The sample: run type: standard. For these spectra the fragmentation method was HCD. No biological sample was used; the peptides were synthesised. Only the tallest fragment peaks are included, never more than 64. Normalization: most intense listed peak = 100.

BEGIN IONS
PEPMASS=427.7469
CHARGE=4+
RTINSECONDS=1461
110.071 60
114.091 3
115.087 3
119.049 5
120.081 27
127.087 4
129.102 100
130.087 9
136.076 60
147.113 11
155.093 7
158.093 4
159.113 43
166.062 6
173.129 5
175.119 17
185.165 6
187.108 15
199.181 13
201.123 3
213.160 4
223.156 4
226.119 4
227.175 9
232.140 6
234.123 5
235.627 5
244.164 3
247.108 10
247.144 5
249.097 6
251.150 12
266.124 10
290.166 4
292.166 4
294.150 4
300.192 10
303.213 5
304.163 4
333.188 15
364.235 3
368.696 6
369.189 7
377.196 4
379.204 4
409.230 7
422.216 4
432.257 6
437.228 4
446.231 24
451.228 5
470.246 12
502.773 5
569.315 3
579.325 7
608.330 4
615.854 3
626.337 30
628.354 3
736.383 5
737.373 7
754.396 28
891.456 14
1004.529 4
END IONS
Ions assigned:
m/z 175.12: y_1
m/z 232.14: y_2
m/z 333.19: y_3
m/z 470.25: y_4
m/z 235.63: y_4++
m/z 569.32: y_5
m/z 626.34: y_6
m/z 754.40: y_7
m/z 891.46: y_8
m/z 446.23: y_8++
m/z 1004.53: y_9
m/z 502.77: y_9++
m/z 615.85: y_11++
m/z 292.17: b_2
m/z 158.09: y_1-NH3
m/z 608.33: y_6-H2O
m/z 736.38: y_7-H2O
m/z 737.37: y_7-NH3
m/z 368.70: y_7-H2O++
m/z 369.19: y_7-NH3++
m/z 437.23: y_8-H2O++
m/z 159.11: int. SV-CO
m/z 185.17: int. VL-CO
m/z 187.11: int. SV
m/z 199.18: int. LL-CO
m/z 213.16: int. VL
m/z 223.16: int. IH-CO
m/z 227.18: int. LL
m/z 251.15: int. IH
m/z 266.12: int. HQ
m/z 300.19: int. SVL
m/z 364.24: int. LIH
m/z 422.22: int. HQGV
m/z 110.07: immonium H
m/z 136.08: immonium Y
Peptide call: YKSVLLIHQGVHTGR
Reliability: near certain, 99%
Monoisotopic mass: 1706.9580 Da | Mass error: +0.3 ppm | Cleavages seen: 11 of 14 | Stretches of unproven order: Y1-K2, S3-V4